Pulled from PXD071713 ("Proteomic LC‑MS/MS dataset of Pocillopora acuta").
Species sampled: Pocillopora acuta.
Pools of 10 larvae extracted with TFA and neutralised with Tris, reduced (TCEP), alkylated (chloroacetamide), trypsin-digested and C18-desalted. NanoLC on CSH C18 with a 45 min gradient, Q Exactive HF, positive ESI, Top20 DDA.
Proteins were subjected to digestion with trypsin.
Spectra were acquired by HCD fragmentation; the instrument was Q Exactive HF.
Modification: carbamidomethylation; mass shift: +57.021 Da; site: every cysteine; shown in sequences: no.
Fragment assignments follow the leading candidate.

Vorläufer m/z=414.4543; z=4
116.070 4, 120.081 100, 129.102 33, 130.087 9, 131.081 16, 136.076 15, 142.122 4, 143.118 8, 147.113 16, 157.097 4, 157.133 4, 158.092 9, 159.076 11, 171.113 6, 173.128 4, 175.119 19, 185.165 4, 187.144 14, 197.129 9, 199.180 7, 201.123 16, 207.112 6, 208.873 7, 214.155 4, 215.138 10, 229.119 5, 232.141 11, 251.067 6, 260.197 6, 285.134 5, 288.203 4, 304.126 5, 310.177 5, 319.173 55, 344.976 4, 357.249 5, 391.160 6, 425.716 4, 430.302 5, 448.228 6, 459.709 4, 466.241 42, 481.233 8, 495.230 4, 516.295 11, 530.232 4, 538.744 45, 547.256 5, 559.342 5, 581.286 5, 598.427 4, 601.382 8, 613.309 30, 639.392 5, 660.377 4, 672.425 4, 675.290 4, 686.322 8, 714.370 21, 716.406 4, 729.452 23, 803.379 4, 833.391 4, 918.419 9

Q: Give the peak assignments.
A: 175.119 = y1 +R, 232.141 = y2 +G, 319.173 = y3 +S, 466.241 = y4 +F, 159.076 = b2 +SA, 686.322 = b6, 833.391 = b7 +F, 481.233 = b8(2+) +Q, 538.744 = b9(2+) +D, 158.092 = y1-NH3, 448.228 = y4-H2O, 530.232 = b9-NH3(2+), 131.081 = a2, 201.123 = DI-CO internal, 229.119 = DI internal, 285.134 = FH internal, 391.160 = FQD internal, 120.081 = immonium F

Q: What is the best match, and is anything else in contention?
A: {"SADKFHFQDIFSGR": 0.99}